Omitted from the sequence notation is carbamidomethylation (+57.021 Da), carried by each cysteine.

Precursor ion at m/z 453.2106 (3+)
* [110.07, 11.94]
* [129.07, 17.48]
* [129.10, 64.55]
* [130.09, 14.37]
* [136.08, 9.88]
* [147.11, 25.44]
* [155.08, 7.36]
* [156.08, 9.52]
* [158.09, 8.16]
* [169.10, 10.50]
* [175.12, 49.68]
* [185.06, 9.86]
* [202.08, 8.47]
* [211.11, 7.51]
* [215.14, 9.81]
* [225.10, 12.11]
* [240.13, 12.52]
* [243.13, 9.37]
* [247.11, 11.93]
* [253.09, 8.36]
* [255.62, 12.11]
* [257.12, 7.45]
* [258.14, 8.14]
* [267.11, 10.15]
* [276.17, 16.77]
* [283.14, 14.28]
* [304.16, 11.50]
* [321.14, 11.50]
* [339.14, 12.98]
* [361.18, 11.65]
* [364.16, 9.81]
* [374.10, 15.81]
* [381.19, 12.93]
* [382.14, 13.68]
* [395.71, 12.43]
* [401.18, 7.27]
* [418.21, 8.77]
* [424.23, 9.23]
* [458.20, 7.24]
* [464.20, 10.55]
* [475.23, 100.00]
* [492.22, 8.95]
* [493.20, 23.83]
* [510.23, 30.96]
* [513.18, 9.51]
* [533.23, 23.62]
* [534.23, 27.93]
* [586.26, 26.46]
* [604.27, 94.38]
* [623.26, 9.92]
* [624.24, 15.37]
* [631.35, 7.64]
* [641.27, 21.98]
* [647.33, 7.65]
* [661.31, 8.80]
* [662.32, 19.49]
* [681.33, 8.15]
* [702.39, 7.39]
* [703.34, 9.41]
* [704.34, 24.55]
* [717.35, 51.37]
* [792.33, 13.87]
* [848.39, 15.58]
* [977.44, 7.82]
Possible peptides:
1. KN(deam)HEMLEGNER [99%]
Formula: C54H88N18O21S
Theoretical neutral mass: 1356.6092 Da
Precursor error: +0.6 ppm
Protein: Glutamate receptor 2 (GRIA2, P42262)
Protein positions: 431-441
Protein's organism: Homo sapiens
Observed mass: 1356.610 Da
Order taken from the database: K1-H3
Identified fragments:
* [110.07, 11.94] = imm(H)
* [129.07, 17.48] = unassigned
* [129.10, 64.55] = unassigned
* [130.09, 14.37] = unassigned
* [136.08, 9.88] = unassigned
* [147.11, 25.44] = unassigned
* [155.08, 7.36] = unassigned
* [156.08, 9.52] = unassigned
* [158.09, 8.16] = y1-NH3
* [169.10, 10.50] = unassigned
* [175.12, 49.68] = y1
* [185.06, 9.86] = unassigned
* [202.08, 8.47] = unassigned
* [211.11, 7.51] = unassigned
* [215.14, 9.81] = internal LE-CO
* [225.10, 12.11] = internal N(deam)H-CO
* [240.13, 12.52] = unassigned
* [243.13, 9.37] = internal LE
* [247.11, 11.93] = b4-NH3++
* [253.09, 8.36] = internal N(deam)H
* [255.62, 12.11] = b4++
* [257.12, 7.45] = unassigned
* [258.14, 8.14] = unassigned
* [267.11, 10.15] = internal HE
* [276.17, 16.77] = unassigned
* [283.14, 14.28] = unassigned
* [304.16, 11.50] = y2
* [321.14, 11.50] = b5++
* [339.14, 12.98] = unassigned
* [361.18, 11.65] = unassigned
* [364.16, 9.81] = b3-NH3
* [374.10, 15.81] = unassigned
* [381.19, 12.93] = b3
* [382.14, 13.68] = internal N(deam)HE
* [395.71, 12.43] = unassigned
* [401.18, 7.27] = y3-NH3
* [418.21, 8.77] = y3
* [424.23, 9.23] = unassigned
* [458.20, 7.24] = y4-NH3
* [464.20, 10.55] = unassigned
* [475.23, 100.00] = y4
* [492.22, 8.95] = b4-H2O
* [493.20, 23.83] = b4-NH3
* [510.23, 30.96] = b4
* [513.18, 9.51] = internal N(deam)HEM
* [533.23, 23.62] = unassigned
* [534.23, 27.93] = unassigned
* [586.26, 26.46] = y5-H2O
* [604.27, 94.38] = y5
* [623.26, 9.92] = b5-H2O
* [624.24, 15.37] = b5-NH3
* [631.35, 7.64] = unassigned
* [641.27, 21.98] = b5
* [647.33, 7.65] = unassigned
* [661.31, 8.80] = unassigned
* [662.32, 19.49] = unassigned
* [681.33, 8.15] = unassigned
* [702.39, 7.39] = unassigned
* [703.34, 9.41] = unassigned
* [704.34, 24.55] = unassigned
* [717.35, 51.37] = y6
* [792.33, 13.87] = unassigned
* [848.39, 15.58] = y7
* [977.44, 7.82] = y8

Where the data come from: In terms of species, the sample is from Homo sapiens. Conditions of this sample: clinical group: histologically normal; time: adult; material: frontal cortex; extract: basic reversed-phase peptide fractionation; method: basic reversed-phase fractionation, LTQ Orbitrap Elite; fraction: 10. The peptides come from proteins digested with trypsin. MS2 fragmentation method: HCD.